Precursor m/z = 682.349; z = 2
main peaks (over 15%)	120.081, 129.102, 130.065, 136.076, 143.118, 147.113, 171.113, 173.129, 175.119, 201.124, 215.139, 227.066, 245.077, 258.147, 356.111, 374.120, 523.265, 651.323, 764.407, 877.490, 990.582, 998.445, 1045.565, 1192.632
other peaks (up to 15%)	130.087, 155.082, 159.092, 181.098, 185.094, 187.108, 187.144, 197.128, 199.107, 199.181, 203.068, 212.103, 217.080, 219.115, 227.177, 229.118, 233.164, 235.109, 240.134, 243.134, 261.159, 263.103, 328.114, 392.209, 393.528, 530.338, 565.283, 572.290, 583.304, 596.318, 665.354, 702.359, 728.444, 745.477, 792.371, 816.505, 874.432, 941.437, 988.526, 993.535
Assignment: EDEILLQNFSR - 0.99
Modified residues: none | Calculated monoisotopic mass: 1362.6779 Da | Matched intensity: 38% | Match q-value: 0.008
Explained peaks:
120.08  imm F
175.12  y1
217.08  a2
227.07  b2-H2O
245.08  b2
356.11  b3-H2O
374.12  b3
523.27  y4
651.32  y5
764.41  y6
877.49  y7
990.58  y8

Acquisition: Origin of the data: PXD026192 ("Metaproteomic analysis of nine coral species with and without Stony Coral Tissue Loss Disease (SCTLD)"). Coral skeleton with tissue was lysed in 5% SDS by brushing and tip sonication, then reduced (DTT), alkylated (CAA) and trypsin-digested on micro S-traps; label-free bottom-up LC-MS/MS on an Orbitrap Fusion Lumos. The sample: organism: Diploria labyrinthiformis; material: coral nubbin (tissue with skeleton). Cleavage enzyme: trypsin. Analysis was carried out on Orbitrap Fusion Lumos.